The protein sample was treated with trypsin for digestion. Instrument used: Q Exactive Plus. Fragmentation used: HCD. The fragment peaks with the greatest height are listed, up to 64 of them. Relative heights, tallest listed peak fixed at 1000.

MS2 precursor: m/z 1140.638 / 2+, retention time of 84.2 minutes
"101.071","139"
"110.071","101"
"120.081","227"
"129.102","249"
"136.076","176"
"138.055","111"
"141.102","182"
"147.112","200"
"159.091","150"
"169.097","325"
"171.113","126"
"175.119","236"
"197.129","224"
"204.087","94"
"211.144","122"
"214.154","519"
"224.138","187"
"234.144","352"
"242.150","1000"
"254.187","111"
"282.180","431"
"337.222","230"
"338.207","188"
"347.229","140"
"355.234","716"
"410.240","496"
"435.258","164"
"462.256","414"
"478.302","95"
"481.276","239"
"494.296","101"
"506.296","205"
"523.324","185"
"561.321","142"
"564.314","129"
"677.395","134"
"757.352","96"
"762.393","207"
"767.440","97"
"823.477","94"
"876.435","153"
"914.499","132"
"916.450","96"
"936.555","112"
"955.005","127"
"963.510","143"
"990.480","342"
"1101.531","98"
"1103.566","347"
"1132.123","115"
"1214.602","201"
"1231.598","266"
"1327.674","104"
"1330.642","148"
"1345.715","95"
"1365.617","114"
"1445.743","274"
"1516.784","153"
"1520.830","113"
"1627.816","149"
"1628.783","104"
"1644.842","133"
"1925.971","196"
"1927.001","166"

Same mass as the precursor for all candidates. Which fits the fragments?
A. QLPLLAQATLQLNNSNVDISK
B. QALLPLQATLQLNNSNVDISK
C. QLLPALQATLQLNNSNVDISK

Answer: C (QLLPALQATLQLNNSNVDISK). The matched b and y ions number 14 for A, 14 for B and 17 for C.

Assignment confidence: very strong, 99%
Annotation:
b2: 242.150
b3: 355.234
a2: 214.154
internal PALQ: 410.240
internal LPA: 282.180
y4: 462.256
y2: 234.144
y10: 1103.566
y9: 990.480
internal PA: 169.097
y13: 1445.743
y1-18: 129.102
internal PALQA: 481.276
b3-18: 337.222
y7: 762.393
b5-17: 506.296
y11-17: 1214.602
y1: 147.112
b3-17: 338.207
b2-18: 224.138
b5: 523.324
internal PA-28: 141.102
b4-17: 435.258
y14: 1516.784
y8: 876.435
y15-17: 1627.816
y18^2: 963.510
y5: 561.321
y3: 347.229
a1: 101.071
y15: 1644.842
y18-17^2: 955.005
internal LP: 211.144
precursor-17^2: 1132.123
b9: 936.555
y12-17: 1327.674